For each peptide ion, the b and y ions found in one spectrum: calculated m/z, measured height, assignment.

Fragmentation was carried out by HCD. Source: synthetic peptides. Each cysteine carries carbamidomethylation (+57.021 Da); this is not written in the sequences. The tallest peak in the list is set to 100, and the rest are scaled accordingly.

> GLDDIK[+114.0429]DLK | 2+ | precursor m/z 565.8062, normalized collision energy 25
- 147.113, 16 [y1]
- 171.113, 33 [b2]
- 260.197, 34 [y2]
- 286.140, 17 [b3]
- 365.727, 2 [y5++]
- 375.224, 18 [y3]
- 401.167, 19 [b4]
- 423.240, 2 [y6++]
- 480.753, 31 [y7++]
- 514.251, 11 [b5]
- 537.295, 21 [y8++]
- 617.362, 45 [y4]
- 730.446, 19 [y5]
- 756.389, 9 [b6]
- 845.473, 32 [y6]
- 871.416, 19 [b7]
- 960.500, 100 [y7]
- 984.500, 12 [b8]

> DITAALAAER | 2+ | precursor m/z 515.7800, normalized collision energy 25
- 175.119, 4 [y1]
- 229.118, 40 [b2]
- 304.162, 4 [y2]
- 315.682, 2 [y6++]
- 330.166, 17 [b3]
- 375.199, 15 [y3]
- 401.203, 8 [b4]
- 401.725, 14 [y8++]
- 446.236, 40 [y4]
- 472.240, 15 [b5]
- 559.320, 42 [y5]
- 585.324, 4 [b6]
- 630.357, 62 [y6]
- 656.361, 3 [b7]
- 701.394, 46 [y7]
- 802.442, 100 [y8]

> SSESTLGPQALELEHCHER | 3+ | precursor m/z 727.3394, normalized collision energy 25
- 175.071, 5 [b2]
- 304.114, 4 [b3]
- 391.146, 2 [b4]
- 492.194, 2 [b5]
- 601.251, 2 [y4]
- 605.278, 3 [b6]
- 647.304, 2 [y10++]
- 662.299, 1 [b7]
- 738.310, 2 [y5]
- 759.860, 30 [y12++]
- 788.370, 100 [y13++]
- 844.912, 39 [y14++]
- 867.353, 1 [y6]
- 895.436, 21 [y15++]
- 938.952, 38 [y16++]
- 1003.473, 11 [y17++]
- 1109.479, 2 [y8]

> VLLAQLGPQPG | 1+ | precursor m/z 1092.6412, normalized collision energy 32
- 173.092, 50 [y2]
- 213.160, 76 [b2]
- 301.151, 7 [y3]
- 326.244, 98 [b3]
- 397.281, 69 [b4]
- 398.203, 71 [y4]
- 455.225, 55 [y5]
- 525.340, 100 [b5]
- 568.309, 45 [y6]
- 638.424, 47 [b6]
- 695.445, 27 [b7]
- 696.367, 11 [y7]
- 767.405, 2 [y8]
- 792.498, 5 [b8]
- 880.489, 2 [y9]
- 920.556, 7 [b9]

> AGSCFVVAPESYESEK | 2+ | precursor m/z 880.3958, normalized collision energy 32
- 129.066, 2 [b2]
- 147.113, 5 [y1]
- 216.098, 3 [b3]
- 363.187, 13 [y3]
- 376.129, 7 [b4]
- 492.230, 14 [y4]
- 520.233, 2 [y9++]
- 523.197, 12 [b5]
- 622.265, 13 [b6]
- 655.293, 8 [y5]
- 721.334, 5 [b7]
- 742.325, 18 [y6]
- 792.371, 3 [b8]
- 871.368, 8 [y7]
- 968.421, 100 [y8]
- 1039.458, 78 [y9]
- 1138.526, 62 [y10]
- 1237.595, 26 [y11]
- 1384.663, 10 [y12]

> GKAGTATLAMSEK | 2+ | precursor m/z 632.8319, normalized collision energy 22
- 147.113, 8 [y1]
- 186.124, 71 [b2]
- 257.161, 15 [b3]
- 276.155, 3 [y2]
- 314.182, 9 [b4]
- 363.187, 8 [y3]
- 415.230, 13 [b5]
- 486.267, 11 [b6]
- 494.228, 10 [y4]
- 565.265, 12 [y5]
- 587.315, 3 [b7]
- 604.321, 12 [y12++]
- 678.349, 9 [y6]
- 700.399, 8 [b8]
- 771.436, 8 [b9]
- 779.397, 17 [y7]
- 850.434, 24 [y8]
- 902.476, 7 [b10]
- 951.482, 12 [y9]
- 989.508, 3 [b11]
- 1008.503, 47 [y10]
- 1079.540, 100 [y11]
- 1118.551, 11 [b12]

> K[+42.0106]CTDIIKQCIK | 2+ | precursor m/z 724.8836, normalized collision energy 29
- 147.113, 33 [y1]
- 260.197, 18 [y2]
- 331.143, 61 [b2]
- 420.228, 25 [y3]
- 432.191, 9 [b3]
- 547.218, 43 [b4]
- 548.286, 25 [y4]
- 595.289, 9 [b9++]
- 639.831, 30 [y10++]
- 660.302, 32 [b5]
- 676.381, 61 [y5]
- 773.386, 21 [b6]
- 789.465, 49 [y6]
- 902.549, 28 [y7]
- 1017.576, 38 [y8]
- 1029.540, 5 [b8]
- 1118.624, 100 [y9]
- 1189.570, 16 [b9]
- 1278.654, 29 [y10]

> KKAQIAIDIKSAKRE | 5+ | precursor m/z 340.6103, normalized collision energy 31
- 129.102, 74 [b2++]
- 148.060, 2 [y1]
- 252.150, 5 [y4++]
- 257.197, 2 [b2]
- 277.840, 44 [y7+++]
- 285.192, 2 [b5++]
- 295.666, 31 [y5++]
- 304.162, 12 [y2]
- 320.711, 5 [b6++]
- 328.234, 4 [b3]
- 359.714, 100 [y6++]
- 416.256, 21 [y7++]
- 432.257, 16 [y3]
- 434.766, 1 [b8++]
- 456.293, 3 [b4]
- 473.769, 34 [y8++]
- 503.294, 25 [y4]
- 530.311, 10 [y9++]
- 565.830, 8 [y10++]
- 569.377, 4 [b5]
- 590.326, 92 [y5]
- 640.414, 8 [b6]
- 718.421, 17 [y6]
- 831.505, 2 [y7]
- 946.532, 2 [y8]

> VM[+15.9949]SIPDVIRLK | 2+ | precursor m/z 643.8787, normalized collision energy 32
- 147.113, 6 [y1]
- 247.111, 17 [b2]
- 260.197, 2 [y2]
- 334.143, 22 [b3]
- 416.298, 3 [y3]
- 420.769, 6 [y7++]
- 447.227, 3 [b4]
- 529.382, 2 [y4]
- 594.344, 5 [y10++]
- 628.450, 11 [y5]
- 743.477, 3 [y6]
- 840.530, 100 [y7]
- 953.614, 5 [y8]
- 1040.646, 31 [y9]

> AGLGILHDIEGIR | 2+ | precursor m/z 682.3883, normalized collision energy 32
- 175.119, 17 [y1]
- 242.150, 5 [b3]
- 288.203, 3 [y2]
- 299.171, 44 [b4]
- 345.224, 18 [y3]
- 412.255, 19 [b5]
- 420.222, 33 [y7++]
- 474.267, 8 [y4]
- 476.764, 33 [y8++]
- 525.340, 2 [b6]
- 533.306, 7 [y9++]
- 561.817, 41 [y10++]
- 587.351, 28 [y5]
- 618.359, 21 [y11++]
- 646.870, 13 [y12++]
- 662.398, 6 [b7]
- 702.378, 47 [y6]
- 777.425, 7 [b8]
- 839.437, 100 [y7]
- 890.509, 2 [b9]
- 952.521, 93 [y8]
- 1019.552, 7 [b10]
- 1065.605, 11 [y9]
- 1076.573, 3 [b11]
- 1122.627, 25 [y10]
- 1189.658, 2 [b12]
- 1235.711, 2 [y11]

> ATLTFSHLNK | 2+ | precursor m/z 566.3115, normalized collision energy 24
- 147.113, 12 [y1]
- 173.092, 31 [b2]
- 261.156, 19 [y2]
- 374.240, 6 [y3]
- 387.224, 19 [b4]
- 423.727, 19 [y7++]
- 480.269, 100 [y8++]
- 511.299, 12 [y4]
- 530.793, 38 [y9++]
- 598.331, 31 [y5]
- 745.399, 56 [y6]
- 846.447, 94 [y7]
- 871.467, 12 [b8]
- 959.531, 44 [y8]
- 985.510, 12 [b9]

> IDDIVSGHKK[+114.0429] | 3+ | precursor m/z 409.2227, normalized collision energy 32
- 229.118, 26 [b2]
- 261.156, 1 [y1]
- 263.658, 4 [y3++]
- 292.169, 2 [y4++]
- 335.685, 14 [y5++]
- 344.145, 38 [b3]
- 385.219, 14 [y6++]
- 389.251, 34 [y2]
- 441.761, 6 [y7++]
- 499.275, 3 [y8++]
- 526.310, 18 [y3]
- 556.788, 8 [y9++]
- 583.331, 28 [y4]
- 670.363, 100 [y5]
- 769.432, 66 [y6]
- 882.516, 4 [y7]